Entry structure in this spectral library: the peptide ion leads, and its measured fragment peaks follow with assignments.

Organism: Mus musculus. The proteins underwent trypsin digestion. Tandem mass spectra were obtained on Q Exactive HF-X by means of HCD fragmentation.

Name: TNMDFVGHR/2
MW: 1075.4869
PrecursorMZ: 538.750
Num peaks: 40
84.081 55
86.097 55
110.072 33 H immonium
120.081 17 F immonium
129.066 13
129.102 79
130.087 16
136.076 16
147.113 24
149.045 17
157.134 80
167.056 21
175.119 26 y1
185.129 35
216.098 31 b2
217.215 12
223.063 13
231.987 100
244.166 19
249.998 17
276.013 17
281.051 14
283.050 17
299.062 56
301.060 71
350.160 11
361.029 12
369.199 21 y3
386.152 42
417.035 35
468.271 12 y4
490.235 11
515.905 11
615.335 19 y5
618.332 12
681.291 21
707.807 16
716.810 47
730.363 17 y6
861.409 12 y7
Certainty: 0.99